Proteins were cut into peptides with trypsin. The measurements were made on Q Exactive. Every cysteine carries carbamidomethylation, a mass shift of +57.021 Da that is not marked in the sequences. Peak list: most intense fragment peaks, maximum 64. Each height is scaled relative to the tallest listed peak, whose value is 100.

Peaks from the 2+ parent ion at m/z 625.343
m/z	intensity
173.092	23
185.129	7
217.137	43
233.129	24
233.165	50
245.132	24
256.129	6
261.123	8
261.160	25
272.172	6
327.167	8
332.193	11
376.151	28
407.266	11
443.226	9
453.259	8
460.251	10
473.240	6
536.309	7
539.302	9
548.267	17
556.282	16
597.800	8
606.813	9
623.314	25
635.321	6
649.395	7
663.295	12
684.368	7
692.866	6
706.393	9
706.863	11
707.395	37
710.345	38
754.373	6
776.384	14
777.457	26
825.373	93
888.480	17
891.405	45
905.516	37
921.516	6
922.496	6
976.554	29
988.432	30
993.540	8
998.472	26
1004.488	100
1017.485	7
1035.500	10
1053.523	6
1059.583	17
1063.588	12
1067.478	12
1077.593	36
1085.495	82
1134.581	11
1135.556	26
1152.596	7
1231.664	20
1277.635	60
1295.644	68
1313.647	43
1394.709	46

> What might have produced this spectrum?
TATAQQLEFLK (99%)

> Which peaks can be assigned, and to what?
b(2) (173.092), b(3)-H2O (256.129), b(4)-H2O (327.167), y(3) (407.266), y(7)++ (453.259), b(5) (473.240), y(4) (536.309), y(9)++ (539.302), y(5) (649.395), y(6) (777.457), y(7)-NH3 (888.480), y(7) (905.516), y(8) (976.554), y(9)-H2O (1059.583), y(9) (1077.593)
Probably co-isolated: FIMDKHPEITTVPYDSYQNAK/4 at m/z 625.06, with b(2) (261.160), y(3) (332.193), y(4) (460.251), y(5) (623.314), b(5) (635.321), y(6) (710.345), y(7) (825.373), b(8) (998.472), y(9) (1085.495)